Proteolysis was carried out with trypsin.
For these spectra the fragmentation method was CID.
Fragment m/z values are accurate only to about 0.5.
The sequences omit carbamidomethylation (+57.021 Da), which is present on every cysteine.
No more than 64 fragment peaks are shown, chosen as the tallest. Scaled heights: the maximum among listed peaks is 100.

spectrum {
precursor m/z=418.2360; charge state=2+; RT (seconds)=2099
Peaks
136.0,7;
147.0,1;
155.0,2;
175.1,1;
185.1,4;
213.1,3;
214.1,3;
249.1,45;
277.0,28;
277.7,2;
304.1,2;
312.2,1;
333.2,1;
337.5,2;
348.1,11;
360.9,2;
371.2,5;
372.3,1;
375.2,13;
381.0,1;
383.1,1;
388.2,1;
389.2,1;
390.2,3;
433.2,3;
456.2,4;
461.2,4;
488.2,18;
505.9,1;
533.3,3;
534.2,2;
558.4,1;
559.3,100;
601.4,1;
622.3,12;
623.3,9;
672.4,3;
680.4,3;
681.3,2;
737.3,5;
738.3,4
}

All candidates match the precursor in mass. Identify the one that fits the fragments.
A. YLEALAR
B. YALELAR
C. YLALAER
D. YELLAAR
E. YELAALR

C fits best.

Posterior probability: 99%
Labelled peaks: y1 (175.1), y2 (304.1), y3 (375.2), y4 (488.2), y5 (559.3), y6 (672.4), b2 (277.0), b3 (348.1), b4 (461.2), a2 (249.1), a4 (433.2)